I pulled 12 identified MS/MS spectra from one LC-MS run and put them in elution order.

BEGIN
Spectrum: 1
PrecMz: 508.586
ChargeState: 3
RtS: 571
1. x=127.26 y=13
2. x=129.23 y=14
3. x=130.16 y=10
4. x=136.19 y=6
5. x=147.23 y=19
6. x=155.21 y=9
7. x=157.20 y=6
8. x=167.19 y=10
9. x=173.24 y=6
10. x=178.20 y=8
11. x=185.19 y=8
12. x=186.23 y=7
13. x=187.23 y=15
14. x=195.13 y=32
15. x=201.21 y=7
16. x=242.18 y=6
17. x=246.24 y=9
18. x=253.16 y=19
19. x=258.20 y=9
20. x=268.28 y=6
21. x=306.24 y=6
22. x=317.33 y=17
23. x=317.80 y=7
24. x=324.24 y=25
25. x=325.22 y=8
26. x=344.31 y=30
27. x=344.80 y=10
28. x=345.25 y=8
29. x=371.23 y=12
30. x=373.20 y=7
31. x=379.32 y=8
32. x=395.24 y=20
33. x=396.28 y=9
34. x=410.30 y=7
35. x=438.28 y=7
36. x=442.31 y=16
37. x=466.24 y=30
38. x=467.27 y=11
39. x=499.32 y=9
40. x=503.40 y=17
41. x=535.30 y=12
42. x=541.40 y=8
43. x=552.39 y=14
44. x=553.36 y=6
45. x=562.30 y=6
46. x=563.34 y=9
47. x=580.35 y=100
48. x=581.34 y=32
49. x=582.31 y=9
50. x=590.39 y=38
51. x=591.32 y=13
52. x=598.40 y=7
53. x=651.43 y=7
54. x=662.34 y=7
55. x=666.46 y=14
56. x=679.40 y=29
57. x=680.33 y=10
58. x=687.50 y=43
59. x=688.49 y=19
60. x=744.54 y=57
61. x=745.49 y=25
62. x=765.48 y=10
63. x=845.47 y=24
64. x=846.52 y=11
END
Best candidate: GHEAANVTGPSGEAVK (0.99)
Explained intensity: 70%
Peak labels: 129.23 = y1-H2O; 147.23 = y1; 167.19 = a2; 195.13 = b2; 246.24 = y2; 306.24 = b3-H2O; 317.33 = y3; 324.24 = b3; 344.31 = y7^2; 395.24 = b4; 410.30 = b9-H2O^2; 438.28 = a5; 466.24 = b5; 467.27 = b5 isotope; 503.40 = y5; 552.39 = a6; 562.30 = b6-H2O; 563.34 = b6-NH3; 580.35 = b6; 581.34 = b6 isotope; 590.39 = y6; 591.32 = y6 isotope; 651.43 = a7; 662.34 = b7-NH3; 679.40 = b7; 680.33 = b7 isotope; 687.50 = y7; 688.49 = y7 isotope; 744.54 = y8; 745.49 = y8 isotope; 845.47 = y9; 846.52 = y9 isotope

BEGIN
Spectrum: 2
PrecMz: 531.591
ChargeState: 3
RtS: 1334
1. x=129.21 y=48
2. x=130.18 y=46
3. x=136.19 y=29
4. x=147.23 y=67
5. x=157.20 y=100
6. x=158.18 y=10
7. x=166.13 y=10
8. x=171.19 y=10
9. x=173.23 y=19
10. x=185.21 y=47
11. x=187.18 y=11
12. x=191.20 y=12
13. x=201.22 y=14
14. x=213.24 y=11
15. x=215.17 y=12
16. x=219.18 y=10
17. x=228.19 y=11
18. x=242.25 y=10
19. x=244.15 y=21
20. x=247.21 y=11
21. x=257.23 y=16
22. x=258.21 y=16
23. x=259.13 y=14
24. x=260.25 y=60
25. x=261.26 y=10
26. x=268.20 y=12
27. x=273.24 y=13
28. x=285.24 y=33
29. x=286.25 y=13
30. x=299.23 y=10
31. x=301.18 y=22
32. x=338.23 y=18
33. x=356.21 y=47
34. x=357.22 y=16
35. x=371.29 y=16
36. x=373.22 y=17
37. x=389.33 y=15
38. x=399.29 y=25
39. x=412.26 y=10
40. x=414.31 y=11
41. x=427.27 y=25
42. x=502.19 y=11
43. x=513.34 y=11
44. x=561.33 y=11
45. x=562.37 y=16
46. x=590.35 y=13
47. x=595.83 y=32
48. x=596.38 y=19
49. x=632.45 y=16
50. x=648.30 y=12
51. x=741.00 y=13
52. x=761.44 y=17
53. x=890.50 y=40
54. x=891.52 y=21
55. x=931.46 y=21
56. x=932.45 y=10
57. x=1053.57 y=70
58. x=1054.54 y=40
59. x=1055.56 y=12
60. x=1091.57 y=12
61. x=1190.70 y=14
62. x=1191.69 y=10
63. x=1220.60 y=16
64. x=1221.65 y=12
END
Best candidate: LAAFHYEENEEIK (0.99)
Explained intensity: 48%
Peak labels: 129.21 = y1-H2O; 136.19 = immonium Y; 147.23 = y1; 157.20 = a2; 185.21 = b2; 228.19 = a3; 242.25 = y2-H2O; 260.25 = y2; 371.29 = y3-H2O; 389.33 = y3; 595.83 = y9^2; 632.45 = y5; 761.44 = y6; 890.50 = y7; 891.52 = y7 isotope; 1053.57 = y8; 1054.54 = y8 isotope; 1190.70 = y9; 1191.69 = y9 isotope

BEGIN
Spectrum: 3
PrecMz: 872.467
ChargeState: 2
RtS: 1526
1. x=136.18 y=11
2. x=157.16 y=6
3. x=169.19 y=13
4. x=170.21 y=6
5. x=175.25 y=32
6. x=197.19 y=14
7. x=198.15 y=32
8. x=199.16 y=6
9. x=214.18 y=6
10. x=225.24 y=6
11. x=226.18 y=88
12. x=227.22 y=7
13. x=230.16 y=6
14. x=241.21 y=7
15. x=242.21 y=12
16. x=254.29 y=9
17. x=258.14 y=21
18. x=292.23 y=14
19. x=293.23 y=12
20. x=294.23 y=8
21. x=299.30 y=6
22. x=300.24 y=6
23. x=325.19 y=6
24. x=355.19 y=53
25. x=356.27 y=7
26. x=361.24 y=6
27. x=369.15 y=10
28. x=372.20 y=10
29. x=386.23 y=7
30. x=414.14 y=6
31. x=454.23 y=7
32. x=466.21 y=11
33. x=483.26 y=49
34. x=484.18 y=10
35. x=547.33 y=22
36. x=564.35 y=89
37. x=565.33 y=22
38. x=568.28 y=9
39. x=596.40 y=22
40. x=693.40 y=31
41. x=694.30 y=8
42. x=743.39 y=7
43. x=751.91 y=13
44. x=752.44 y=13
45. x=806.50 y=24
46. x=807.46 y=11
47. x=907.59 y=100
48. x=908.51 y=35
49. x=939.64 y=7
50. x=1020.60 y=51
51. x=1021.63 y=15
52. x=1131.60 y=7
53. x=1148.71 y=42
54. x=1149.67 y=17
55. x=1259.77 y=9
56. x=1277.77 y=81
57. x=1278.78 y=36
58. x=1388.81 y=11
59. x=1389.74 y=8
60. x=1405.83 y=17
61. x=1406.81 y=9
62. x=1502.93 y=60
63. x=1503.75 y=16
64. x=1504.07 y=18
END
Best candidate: LKPQEQITLEPYER (0.99)
Explained intensity: 63%
Peak labels: 136.18 = immonium Y; 157.16 = y1-H2O; 175.25 = y1; 214.18 = a2; 225.24 = b2-NH3; 242.21 = b2; 454.23 = y7^2; 547.33 = y4-NH3; 564.35 = y4; 565.33 = y4 isotope; 596.40 = b5; 693.40 = y5; 694.30 = y5 isotope; 751.91 = y12^2; 806.50 = y6; 807.46 = y6 isotope; 907.59 = y7; 908.51 = y7 isotope; 1020.60 = y8; 1021.63 = y8 isotope; 1131.60 = y9-NH3; 1148.71 = y9; 1149.67 = y9 isotope; 1259.77 = b11-H2O or y10-H2O; 1277.77 = y10; 1278.78 = y10 isotope; 1388.81 = y11-NH3; 1389.74 = y11-NH3 isotope; 1405.83 = y11; 1406.81 = y11 isotope; 1502.93 = y12; 1503.75 = y12 isotope

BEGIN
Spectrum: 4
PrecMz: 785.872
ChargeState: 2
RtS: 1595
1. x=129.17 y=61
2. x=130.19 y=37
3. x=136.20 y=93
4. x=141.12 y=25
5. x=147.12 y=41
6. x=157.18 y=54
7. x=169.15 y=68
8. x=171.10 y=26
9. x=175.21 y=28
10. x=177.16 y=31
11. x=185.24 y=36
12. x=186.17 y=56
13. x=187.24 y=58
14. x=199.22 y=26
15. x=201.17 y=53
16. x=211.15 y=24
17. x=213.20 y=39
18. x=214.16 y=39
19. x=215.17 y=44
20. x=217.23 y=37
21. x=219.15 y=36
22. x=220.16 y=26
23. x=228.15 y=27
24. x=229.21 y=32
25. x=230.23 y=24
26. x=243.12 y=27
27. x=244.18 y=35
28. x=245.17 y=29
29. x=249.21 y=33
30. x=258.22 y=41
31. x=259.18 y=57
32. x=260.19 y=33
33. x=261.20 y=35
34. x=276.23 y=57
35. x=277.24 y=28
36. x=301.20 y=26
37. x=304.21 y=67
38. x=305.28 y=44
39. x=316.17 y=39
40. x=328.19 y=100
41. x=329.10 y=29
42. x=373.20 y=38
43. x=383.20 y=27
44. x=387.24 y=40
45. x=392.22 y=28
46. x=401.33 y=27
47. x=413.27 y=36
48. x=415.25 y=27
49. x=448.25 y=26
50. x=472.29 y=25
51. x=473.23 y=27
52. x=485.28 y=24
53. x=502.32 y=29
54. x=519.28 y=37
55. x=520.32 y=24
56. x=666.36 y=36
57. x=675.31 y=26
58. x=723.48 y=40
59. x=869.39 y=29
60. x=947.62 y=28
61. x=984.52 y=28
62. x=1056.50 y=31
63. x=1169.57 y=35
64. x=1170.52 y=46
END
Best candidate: VGFVNADTTFNEEK (0.90)
Explained intensity: 16%
Peak labels: 129.17 = a2; 147.12 = y1; 157.18 = b2; 276.23 = y2 or a3; 304.21 = b3; 502.32 = y4-NH3; 519.28 = y4; 666.36 = y5

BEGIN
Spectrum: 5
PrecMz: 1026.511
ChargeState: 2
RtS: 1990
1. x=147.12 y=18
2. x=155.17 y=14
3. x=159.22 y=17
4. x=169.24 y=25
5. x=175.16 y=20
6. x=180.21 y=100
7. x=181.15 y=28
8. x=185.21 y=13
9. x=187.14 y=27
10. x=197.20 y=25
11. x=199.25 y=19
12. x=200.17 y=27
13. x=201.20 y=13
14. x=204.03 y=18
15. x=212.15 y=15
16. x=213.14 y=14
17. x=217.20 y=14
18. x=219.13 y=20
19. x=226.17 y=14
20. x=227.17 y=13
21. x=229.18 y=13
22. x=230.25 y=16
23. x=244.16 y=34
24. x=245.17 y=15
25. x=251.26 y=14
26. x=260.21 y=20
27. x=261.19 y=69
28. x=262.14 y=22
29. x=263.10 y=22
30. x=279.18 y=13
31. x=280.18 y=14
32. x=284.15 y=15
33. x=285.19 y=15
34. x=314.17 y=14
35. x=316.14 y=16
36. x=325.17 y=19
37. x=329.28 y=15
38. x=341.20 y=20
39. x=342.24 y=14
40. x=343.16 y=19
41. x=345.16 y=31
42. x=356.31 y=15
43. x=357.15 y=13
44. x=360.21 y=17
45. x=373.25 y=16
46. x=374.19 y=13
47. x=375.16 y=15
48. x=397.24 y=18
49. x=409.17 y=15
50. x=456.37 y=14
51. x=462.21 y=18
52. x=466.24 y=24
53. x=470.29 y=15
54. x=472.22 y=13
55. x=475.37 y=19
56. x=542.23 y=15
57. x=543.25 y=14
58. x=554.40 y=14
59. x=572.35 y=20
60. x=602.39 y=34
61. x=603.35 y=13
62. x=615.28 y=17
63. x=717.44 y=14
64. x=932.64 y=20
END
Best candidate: LM[+15.9949]VSSDGDVTVTNDGATILK (0.90)
Explained intensity: 19%
Peak labels: 147.12 = y1; 260.21 = y2; 261.19 = b2; 360.21 = b3; 373.25 = y3; 456.37 = y4-H2O; 602.39 = y6; 603.35 = y6 isotope; 717.44 = y7; 932.64 = y9

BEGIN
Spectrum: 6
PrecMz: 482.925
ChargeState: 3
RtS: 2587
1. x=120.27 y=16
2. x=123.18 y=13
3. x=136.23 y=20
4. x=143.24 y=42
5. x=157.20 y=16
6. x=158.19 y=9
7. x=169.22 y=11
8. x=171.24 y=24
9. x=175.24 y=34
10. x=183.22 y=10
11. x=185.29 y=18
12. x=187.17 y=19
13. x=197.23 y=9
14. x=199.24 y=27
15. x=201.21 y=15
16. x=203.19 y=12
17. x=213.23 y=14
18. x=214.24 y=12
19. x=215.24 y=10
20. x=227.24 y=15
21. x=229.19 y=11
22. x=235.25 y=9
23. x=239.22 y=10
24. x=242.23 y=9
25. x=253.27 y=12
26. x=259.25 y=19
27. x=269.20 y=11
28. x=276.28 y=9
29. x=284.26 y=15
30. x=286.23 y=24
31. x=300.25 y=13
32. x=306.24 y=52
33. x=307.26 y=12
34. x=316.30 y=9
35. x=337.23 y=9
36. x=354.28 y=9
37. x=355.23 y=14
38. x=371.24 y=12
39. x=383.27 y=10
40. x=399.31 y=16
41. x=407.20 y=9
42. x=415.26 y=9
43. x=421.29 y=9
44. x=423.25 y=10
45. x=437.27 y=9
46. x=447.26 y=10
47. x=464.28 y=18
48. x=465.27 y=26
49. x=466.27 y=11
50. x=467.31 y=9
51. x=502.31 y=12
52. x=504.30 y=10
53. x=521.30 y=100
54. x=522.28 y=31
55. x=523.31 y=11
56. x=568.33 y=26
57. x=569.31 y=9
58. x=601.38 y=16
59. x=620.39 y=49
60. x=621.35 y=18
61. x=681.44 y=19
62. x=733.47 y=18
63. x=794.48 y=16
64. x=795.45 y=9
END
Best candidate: SDIGEVLLVGGMTR (0.99)
Explained intensity: 35%
Peak labels: 157.20 = y1-H2O; 175.24 = y1; 203.19 = b2; 276.28 = y2; 316.30 = b3; 355.23 = b4-H2O; 407.20 = y3; 447.26 = y4-NH3; 464.28 = y4; 502.31 = b5; 504.30 = y5-NH3; 521.30 = y5; 522.28 = y5 isotope; 601.38 = b6; 620.39 = y6; 621.35 = y6 isotope; 733.47 = y7

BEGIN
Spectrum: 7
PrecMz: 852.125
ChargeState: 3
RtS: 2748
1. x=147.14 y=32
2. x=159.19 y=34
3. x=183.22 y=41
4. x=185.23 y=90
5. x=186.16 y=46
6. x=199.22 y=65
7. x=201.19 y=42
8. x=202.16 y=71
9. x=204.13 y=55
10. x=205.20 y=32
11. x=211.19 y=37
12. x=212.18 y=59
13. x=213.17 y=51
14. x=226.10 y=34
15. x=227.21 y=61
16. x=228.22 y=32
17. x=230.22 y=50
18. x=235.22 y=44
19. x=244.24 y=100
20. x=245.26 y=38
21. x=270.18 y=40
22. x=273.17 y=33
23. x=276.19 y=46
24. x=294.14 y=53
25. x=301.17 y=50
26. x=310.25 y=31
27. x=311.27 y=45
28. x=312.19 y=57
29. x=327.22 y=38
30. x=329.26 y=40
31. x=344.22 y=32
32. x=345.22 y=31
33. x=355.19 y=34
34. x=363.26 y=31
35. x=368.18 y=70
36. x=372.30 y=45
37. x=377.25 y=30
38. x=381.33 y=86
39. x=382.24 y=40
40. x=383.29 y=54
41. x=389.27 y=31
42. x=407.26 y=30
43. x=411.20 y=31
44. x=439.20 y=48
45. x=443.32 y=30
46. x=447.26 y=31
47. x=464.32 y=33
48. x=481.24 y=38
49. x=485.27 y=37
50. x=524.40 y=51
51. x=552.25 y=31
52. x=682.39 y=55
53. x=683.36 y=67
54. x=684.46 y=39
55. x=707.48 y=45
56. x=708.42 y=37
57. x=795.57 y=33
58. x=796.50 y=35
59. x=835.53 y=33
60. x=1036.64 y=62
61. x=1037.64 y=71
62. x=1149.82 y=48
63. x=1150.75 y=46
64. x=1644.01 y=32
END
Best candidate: QTVASNVLVGSYSVLSNQGGLVHPK (0.90)
Explained intensity: 27%
Peak labels: 147.14 = y1; 202.16 = a2; 212.18 = b2-H2O; 230.22 = b2; 244.24 = y2; 311.27 = b3-H2O; 329.26 = b3; 363.26 = y3-H2O; 381.33 = y3; 682.39 = b7-H2O; 707.48 = y7; 795.57 = b8-H2O; 835.53 = y8; 1036.64 = y10; 1149.82 = y11

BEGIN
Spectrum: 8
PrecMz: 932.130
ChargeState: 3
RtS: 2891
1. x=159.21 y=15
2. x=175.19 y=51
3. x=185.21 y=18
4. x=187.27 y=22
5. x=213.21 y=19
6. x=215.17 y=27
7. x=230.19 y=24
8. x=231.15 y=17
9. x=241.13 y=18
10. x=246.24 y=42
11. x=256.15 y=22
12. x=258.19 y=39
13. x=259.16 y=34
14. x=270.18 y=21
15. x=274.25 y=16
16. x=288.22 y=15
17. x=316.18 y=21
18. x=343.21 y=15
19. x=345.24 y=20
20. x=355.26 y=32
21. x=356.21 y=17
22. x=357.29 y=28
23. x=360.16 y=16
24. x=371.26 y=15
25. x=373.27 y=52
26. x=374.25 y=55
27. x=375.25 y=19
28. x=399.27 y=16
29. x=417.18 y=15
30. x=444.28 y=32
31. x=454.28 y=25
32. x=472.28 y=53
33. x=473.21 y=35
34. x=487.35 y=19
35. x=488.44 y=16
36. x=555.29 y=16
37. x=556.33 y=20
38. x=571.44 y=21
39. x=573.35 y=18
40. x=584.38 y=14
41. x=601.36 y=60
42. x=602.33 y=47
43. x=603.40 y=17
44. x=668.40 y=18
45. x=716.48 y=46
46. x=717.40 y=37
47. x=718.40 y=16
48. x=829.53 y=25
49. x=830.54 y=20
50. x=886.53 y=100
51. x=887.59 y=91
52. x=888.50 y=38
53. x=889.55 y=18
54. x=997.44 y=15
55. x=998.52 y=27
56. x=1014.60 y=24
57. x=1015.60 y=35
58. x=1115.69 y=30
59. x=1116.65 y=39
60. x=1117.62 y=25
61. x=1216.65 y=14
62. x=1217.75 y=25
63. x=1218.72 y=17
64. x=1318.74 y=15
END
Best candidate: VDTGVVTLFGTEEETTTQGLDNLQAR (0.99)
Explained intensity: 46%
Peak labels: 175.19 = y1; 187.27 = a2 or b4^2; 215.17 = b2; 246.24 = y2; 288.22 = a3; 316.18 = b3; 345.24 = a4; 355.26 = b4-H2O; 357.29 = y3-NH3; 373.27 = b4; 374.25 = y3; 375.25 = y3 isotope; 454.28 = b5-H2O; 472.28 = b5; 487.35 = y4; 571.44 = b6; 584.38 = y5-NH3; 601.36 = y5; 716.48 = y6; 829.53 = y7; 886.53 = y8; 1014.60 = y9; 1115.69 = y10; 1216.65 = y11

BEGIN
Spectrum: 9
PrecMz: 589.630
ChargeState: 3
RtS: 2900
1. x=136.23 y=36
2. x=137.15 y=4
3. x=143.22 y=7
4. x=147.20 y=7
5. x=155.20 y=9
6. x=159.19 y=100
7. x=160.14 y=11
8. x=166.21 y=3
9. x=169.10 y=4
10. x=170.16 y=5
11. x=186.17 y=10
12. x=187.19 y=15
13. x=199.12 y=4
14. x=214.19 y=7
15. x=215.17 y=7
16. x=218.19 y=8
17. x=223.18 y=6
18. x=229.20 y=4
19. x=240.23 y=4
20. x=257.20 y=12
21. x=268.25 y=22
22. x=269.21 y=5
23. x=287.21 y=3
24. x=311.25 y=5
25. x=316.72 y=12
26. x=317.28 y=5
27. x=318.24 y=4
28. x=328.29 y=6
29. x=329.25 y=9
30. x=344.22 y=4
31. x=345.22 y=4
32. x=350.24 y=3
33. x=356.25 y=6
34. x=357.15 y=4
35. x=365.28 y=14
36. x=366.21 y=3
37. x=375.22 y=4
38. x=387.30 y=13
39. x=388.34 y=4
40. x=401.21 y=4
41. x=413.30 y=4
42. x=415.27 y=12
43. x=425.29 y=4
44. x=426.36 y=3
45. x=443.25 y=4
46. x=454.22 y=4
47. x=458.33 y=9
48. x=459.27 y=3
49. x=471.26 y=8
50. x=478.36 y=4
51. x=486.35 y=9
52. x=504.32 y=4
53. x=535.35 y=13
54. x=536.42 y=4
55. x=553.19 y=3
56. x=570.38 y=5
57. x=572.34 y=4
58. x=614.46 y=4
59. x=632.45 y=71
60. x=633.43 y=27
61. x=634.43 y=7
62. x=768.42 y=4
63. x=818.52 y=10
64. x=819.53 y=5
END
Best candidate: AANVDVESYWPGLFAK (0.99)
Explained intensity: 63%
Peak labels: 136.23 = immonium Y; 143.22 = b2; 147.20 = y1; 159.19 = immonium W; 218.19 = y2; 229.20 = a3; 257.20 = b3; 268.25 = y5^2; 316.72 = y6^2; 356.25 = b4; 365.28 = y3; 366.21 = y3 isotope; 454.22 = b5-NH3; 471.26 = b5; 478.36 = y4; 535.35 = y5; 536.42 = y5 isotope; 570.38 = b6; 614.46 = y6-H2O; 632.45 = y6; 633.43 = y6 isotope; 768.42 = b8-H2O; 818.52 = y7; 819.53 = y7 isotope

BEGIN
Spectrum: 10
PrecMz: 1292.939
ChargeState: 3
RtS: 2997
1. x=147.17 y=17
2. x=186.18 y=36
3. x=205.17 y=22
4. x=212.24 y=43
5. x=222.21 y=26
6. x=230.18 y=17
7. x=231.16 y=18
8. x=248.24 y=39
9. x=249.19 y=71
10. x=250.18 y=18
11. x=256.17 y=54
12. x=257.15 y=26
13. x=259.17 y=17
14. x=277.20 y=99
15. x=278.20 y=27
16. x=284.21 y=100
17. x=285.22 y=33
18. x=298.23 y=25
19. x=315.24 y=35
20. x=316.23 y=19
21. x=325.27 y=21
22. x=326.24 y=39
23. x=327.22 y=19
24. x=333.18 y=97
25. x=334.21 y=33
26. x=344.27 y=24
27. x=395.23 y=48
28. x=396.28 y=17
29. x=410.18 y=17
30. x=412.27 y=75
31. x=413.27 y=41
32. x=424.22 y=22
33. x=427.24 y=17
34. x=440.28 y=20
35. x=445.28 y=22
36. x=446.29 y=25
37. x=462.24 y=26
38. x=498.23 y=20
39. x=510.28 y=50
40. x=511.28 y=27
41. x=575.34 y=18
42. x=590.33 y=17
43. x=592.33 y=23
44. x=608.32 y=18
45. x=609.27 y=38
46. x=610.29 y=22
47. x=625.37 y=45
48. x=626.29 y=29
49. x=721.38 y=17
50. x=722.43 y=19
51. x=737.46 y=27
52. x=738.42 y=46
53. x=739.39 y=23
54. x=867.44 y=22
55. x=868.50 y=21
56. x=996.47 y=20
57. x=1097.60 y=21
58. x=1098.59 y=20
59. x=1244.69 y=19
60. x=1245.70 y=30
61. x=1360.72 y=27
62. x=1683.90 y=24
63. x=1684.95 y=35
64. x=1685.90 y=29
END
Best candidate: FEFGQISQQTYQPWKPNNPNLDFTEEIDDFTK (0.90)
Explained intensity: 36%
Peak labels: 147.17 = y1; 230.18 = y2-H2O; 231.16 = y2-NH3; 248.24 = y2; 249.19 = a2; 259.17 = b2-H2O; 277.20 = b2; 395.23 = y3; 424.22 = b3; 510.28 = y4; 592.33 = b5-NH3; 608.32 = y5-NH3; 609.27 = b5; 625.37 = y5; 721.38 = y6-NH3; 722.43 = b6; 738.42 = y6; 739.39 = y6 isotope; 867.44 = y7; 996.47 = y8; 1097.60 = y9 or b18^2; 1244.69 = y10; 1683.90 = y14

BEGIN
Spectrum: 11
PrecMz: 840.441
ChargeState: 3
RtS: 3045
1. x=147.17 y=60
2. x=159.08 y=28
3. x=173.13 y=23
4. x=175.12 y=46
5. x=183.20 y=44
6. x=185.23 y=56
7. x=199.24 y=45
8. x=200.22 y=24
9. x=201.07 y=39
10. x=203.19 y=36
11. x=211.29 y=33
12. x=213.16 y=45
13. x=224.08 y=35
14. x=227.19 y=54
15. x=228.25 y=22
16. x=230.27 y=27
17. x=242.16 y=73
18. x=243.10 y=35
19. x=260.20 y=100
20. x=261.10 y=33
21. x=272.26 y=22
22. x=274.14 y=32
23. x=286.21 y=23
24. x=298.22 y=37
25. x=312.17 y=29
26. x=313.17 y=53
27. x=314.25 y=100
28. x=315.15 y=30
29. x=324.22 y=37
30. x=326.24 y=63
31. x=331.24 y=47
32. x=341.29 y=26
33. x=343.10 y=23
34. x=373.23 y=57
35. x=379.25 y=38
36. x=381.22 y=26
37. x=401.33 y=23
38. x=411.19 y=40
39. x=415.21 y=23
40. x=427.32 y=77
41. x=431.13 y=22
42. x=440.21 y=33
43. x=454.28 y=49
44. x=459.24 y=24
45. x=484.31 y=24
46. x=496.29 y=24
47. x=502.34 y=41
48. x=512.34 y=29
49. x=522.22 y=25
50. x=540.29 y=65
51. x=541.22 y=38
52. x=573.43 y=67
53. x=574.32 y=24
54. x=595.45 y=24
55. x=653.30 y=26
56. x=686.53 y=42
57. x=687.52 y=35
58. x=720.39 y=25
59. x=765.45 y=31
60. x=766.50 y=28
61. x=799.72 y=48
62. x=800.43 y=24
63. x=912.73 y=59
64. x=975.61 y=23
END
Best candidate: ASTAQDDVTGDGTTSTVLIIAELLK (0.99)
Explained intensity: 30%
Peak labels: 147.17 = y1; 159.08 = b2; 230.27 = b5^2; 242.16 = b3-H2O or y2-H2O; 260.20 = b3 or y2; 313.17 = b4-H2O; 331.24 = b4; 373.23 = y3; 459.24 = b5; 484.31 = y4-H2O; 502.34 = y4; 573.43 = y5; 686.53 = y6; 799.72 = y7; 912.73 = y8

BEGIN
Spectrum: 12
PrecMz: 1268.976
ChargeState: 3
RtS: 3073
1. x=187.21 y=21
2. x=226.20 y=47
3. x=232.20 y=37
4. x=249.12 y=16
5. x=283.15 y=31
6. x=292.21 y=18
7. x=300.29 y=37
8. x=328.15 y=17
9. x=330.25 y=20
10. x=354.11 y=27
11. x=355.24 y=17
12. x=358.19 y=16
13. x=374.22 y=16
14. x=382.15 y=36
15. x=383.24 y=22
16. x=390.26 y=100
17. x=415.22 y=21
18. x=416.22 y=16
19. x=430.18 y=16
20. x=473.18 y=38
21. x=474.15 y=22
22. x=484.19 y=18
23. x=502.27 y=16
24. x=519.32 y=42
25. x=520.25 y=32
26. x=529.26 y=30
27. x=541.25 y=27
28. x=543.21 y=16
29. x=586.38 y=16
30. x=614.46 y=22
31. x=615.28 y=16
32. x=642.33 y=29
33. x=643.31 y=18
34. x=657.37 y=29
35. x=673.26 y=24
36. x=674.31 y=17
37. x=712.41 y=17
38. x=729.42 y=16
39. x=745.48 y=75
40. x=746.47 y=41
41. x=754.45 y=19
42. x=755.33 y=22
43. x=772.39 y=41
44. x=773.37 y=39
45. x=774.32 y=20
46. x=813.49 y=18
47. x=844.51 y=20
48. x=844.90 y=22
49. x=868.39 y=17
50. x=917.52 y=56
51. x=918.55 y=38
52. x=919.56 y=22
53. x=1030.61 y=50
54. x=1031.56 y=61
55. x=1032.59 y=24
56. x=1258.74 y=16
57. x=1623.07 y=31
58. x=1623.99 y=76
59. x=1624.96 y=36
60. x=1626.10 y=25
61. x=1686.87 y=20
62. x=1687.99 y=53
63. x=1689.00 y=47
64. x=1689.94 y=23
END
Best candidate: DAIDSGNVITPQGVFLSLYQPQGM[+15.9949]NILGDLIEGTGR (0.90)
Explained intensity: 44%
Peak labels: 187.21 = b2; 232.20 = y2; 300.29 = b3; 390.26 = y4; 415.22 = b4; 484.19 = b5-H2O; 502.27 = b5; 519.32 = y5; 541.25 = b6-H2O; 614.46 = y6-H2O; 673.26 = b7; 745.48 = y7; 746.47 = y7 isotope; 754.45 = b8-H2O; 755.33 = b8-NH3; 772.39 = b8; 868.39 = b9-NH3; 917.52 = y9; 918.55 = y9 isotope; 1030.61 = y10; 1623.99 = y30^2; 1686.87 = y16

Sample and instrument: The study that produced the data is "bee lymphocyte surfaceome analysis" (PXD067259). Material from Apis mellifera was analysed. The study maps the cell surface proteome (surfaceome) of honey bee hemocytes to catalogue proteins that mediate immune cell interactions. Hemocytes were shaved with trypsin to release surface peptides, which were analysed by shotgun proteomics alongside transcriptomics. The sample: material: hemocytes; extract: cell-surface tryptic shaving peptides. For digestion, trypsin was used. Measured on Orbitrap Exploris 240 (HCD). Fragment masses are of low resolution, good to about 0.5 m/z.